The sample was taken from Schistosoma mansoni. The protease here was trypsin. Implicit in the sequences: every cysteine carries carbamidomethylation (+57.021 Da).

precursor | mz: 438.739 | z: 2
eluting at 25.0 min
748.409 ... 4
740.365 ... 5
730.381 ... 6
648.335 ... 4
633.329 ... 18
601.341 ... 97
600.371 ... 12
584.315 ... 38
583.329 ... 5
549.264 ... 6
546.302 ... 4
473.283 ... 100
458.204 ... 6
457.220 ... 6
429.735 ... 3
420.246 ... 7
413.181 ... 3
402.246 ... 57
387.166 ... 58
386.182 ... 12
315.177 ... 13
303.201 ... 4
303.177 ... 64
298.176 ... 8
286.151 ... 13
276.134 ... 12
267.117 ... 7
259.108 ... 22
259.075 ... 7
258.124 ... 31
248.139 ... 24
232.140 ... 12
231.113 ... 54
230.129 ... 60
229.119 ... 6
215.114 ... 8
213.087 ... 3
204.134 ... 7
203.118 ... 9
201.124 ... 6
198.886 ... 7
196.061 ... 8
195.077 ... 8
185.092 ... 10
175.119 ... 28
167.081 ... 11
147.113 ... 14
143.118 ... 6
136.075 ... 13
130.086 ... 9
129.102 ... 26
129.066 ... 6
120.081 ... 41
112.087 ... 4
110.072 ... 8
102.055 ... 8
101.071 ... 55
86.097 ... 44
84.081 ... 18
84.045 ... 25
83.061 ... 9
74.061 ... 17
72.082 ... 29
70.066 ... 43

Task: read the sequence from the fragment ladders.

The precursor has m/z 438.739 and charge 2+, which gives a neutral mass of 875.463 Da.

The y series is read from the C-terminus and starts from water plus a proton (19.018):
y1 175.119: +156.101 = R
y2 232.140: +57.021 = G
y3 303.177: +71.037 = A
y4 402.246: +99.069 = V
y5 473.283: +71.037 = A
y6 601.341: +128.058 = Q
y7 748.409: +147.068 = F
Step from the final y ion to the whole peptide (MH+): 128.06 = Q

The matched sequence, QFQAVAGR, has a theoretical mass of 875.461 Da.

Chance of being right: 99%
Fragment matches: Imm-V = 72.082, Imm-Q-NH3 = 84.045, a1 = 101.071, Imm-R-NH3 = 112.087, Imm-F = 120.081, internal AG = 129.066, y1 = 175.119, y2-NH3 = 215.114, y2 = 232.140, a2 = 248.139, b2-H2O = 258.124, b2-NH3 = 259.108, b2 = 276.134, y3-NH3 = 286.151, y3 = 303.177, b3-H2O = 386.182, b3-NH3 = 387.166, y4 = 402.246, prec-H2O++ = 429.735, b4-H2O = 457.220, b4-NH3 = 458.204, y5 = 473.283, y6-NH3 = 584.315, y6 = 601.341, y7 = 748.409